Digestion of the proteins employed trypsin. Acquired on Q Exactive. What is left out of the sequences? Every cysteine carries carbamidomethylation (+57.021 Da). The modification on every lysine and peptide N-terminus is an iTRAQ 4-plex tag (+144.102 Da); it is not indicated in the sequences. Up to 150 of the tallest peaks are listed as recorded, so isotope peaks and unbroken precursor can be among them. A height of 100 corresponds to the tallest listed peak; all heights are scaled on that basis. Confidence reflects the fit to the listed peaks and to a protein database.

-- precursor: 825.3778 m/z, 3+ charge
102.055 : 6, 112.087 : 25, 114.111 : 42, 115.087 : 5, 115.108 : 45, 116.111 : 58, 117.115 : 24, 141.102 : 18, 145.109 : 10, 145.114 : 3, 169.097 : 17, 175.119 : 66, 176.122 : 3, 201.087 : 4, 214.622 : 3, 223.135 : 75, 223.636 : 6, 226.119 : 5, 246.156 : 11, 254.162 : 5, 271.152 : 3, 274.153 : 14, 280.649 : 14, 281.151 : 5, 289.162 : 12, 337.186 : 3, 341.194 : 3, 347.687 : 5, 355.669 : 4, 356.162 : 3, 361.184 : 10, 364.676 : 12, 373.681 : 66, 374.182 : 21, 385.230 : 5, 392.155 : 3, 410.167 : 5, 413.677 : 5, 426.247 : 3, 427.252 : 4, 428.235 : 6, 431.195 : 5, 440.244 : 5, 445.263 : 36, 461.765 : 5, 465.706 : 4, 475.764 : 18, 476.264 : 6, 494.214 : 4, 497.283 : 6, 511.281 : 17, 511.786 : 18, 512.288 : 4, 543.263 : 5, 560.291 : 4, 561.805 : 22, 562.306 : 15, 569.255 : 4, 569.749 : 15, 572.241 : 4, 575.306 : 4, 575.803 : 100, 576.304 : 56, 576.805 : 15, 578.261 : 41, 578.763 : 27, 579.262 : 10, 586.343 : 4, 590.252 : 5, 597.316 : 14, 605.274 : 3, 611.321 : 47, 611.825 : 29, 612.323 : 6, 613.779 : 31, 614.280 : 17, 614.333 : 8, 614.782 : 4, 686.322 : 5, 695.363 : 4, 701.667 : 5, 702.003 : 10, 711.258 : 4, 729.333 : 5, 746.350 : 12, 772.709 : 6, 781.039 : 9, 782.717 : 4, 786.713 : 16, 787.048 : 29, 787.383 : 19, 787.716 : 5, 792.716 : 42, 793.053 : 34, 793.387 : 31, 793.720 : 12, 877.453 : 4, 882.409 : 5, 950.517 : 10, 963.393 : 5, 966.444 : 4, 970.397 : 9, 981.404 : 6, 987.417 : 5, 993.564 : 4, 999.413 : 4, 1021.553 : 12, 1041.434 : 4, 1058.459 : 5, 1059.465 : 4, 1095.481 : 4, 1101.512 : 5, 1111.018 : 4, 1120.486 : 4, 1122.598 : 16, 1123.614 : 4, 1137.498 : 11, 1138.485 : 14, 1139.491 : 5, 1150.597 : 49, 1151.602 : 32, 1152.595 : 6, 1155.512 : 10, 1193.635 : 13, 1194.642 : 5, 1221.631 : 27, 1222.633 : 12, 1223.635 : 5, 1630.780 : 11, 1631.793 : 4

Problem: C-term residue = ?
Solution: It is arginine (R).

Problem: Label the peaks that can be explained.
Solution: 102.06 = Imm-E; 112.09 = Imm-R-17; 114.11 = tag reporter; 115.11 = tag reporter; 116.11 = tag reporter; 117.12 = tag reporter; 141.10 = internal-PA-28; 145.11 = cleaved tag; 169.10 = internal-PA; 175.12 = y1; 176.12 = y1 isotope; 201.09 = internal-AE; 214.62 = y4-17^2+; 223.14 = y4^2+; 223.64 = y4^2+ isotope; 226.12 = internal-PAG; 246.16 = a1; 254.16 = internal-PR; 271.15 = internal-GGR; 274.15 = b1; 280.65 = y5^2+; 281.15 = y5^2+ isotope; 337.19 = internal-PPAA; 341.19 = internal-SPR; 347.69 = b5-17^2+; 361.18 = b2; 364.68 = y7-18^2+; 373.68 = y7^2+; 374.18 = y7^2+ isotope; 427.25 = y4-18; 428.24 = y4-17; 431.20 = y8^2+; 440.24 = b7^2+; 445.26 = y4; 465.71 = y9-98^2+; 475.76 = b8^2+; 476.26 = b8^2+ isotope; 494.21 = y10-98^2+; 511.28 = b9^2+; 511.79 = b9^2+ isotope; 512.29 = b9^2+ 2nd isotope; 543.26 = y5-17; 560.29 = y5; 575.80 = b10^2+; 576.30 = b10^2+ isotope; 576.81 = b10^2+ 2nd isotope; 578.26 = y12-98^2+; 578.76 = y12-98^2+ isotope; 579.26 = y12-98^2+ 2nd isotope; 586.34 = a4; 597.32 = b4-17; 611.32 = b11^2+; 611.83 = b11^2+ isotope; 612.32 = b11^2+ 2nd isotope; 613.78 = y13-98^2+; 614.28 = y13-98^2+ isotope; 614.33 = b4; 614.78 = y13-98^2+ 2nd isotope; 695.36 = b13^2+; 729.33 = y7-17; 746.35 = y7; 792.72 = precursor-98^3+; 793.05 = precursor-98^3+ isotope; 793.39 = precursor-98^3+ 2nd isotope; 793.72 = precursor-98^3+ 3rd isotope; 950.52 = b8; 966.44 = b19-98^2+; 987.42 = y10-98; 993.56 = a9; 1021.55 = b9; 1058.46 = y11-98; 1059.47 = y11-98 isotope; 1101.51 = b22-98^2+; 1122.60 = a10; 1150.60 = b10; 1151.60 = b10 isotope; 1152.60 = b10 2nd isotope; 1155.51 = y12-98; 1193.64 = a11; 1194.64 = a11 isotope; 1221.63 = b11; 1222.63 = b11 isotope; 1223.64 = b11 2nd isotope; 1630.78 = b16-98; 1631.79 = b16-98 isotope

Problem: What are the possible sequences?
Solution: ESPRPPAAAEAPAGS(ph)DGEDGGRR (99%)

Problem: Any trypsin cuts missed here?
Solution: The number of missed sites is 1: after R22.

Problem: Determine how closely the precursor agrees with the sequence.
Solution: The calculated m/z is 825.3774, so the error is +0.4 ppm.

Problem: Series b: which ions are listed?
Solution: b1, b2, b4, b7, b8, b9, b10, b11 and b13.